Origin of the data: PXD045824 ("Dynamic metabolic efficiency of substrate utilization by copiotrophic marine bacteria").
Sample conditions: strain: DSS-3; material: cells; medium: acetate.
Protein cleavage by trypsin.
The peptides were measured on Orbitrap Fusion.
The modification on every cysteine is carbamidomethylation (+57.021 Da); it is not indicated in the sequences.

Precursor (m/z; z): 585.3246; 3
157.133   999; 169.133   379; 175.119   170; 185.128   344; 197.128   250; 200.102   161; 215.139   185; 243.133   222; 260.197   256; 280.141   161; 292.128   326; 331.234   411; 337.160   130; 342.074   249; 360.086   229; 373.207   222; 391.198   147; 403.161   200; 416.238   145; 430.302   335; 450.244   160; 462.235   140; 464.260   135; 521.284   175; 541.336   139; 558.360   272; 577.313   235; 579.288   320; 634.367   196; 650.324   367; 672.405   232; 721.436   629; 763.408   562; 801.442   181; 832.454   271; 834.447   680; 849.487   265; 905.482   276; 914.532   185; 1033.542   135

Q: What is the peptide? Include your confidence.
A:
1) AIAAHGLEAAQYQVALK | confident, 99%

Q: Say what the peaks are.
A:
| m/z | ion |
|---|---|
| 157.133 | a2 |
| 185.128 | b2 |
| 200.102 | int(AQ) |
| 215.139 | int(LE-CO) |
| 243.133 | int(LE) |
| 260.197 | y2 |
| 280.141 | int(AAH) |
| 292.128 | int(QY) |
| 331.234 | y3 |
| 337.160 | int(AAHG) |
| 373.207 | b8-H2O^2 |
| 391.198 | int(YQV) |
| 430.302 | y4 |
| 462.235 | int(YQVA) |
| 464.260 | b5 |
| 521.284 | b6 |
| 541.336 | y5-NH3 |
| 558.360 | y5 |
| 634.367 | b7 |
| 763.408 | b8 |
| 832.454 | y7-NH3 |
| 834.447 | b9 |
| 849.487 | y7 |
| 905.482 | b10 |
| 1033.542 | b11 |

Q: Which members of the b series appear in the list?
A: b2, b5, b6, b7, b8, b9, b10 and b11.

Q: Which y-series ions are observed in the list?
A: y2, y3, y4, y5 and y7.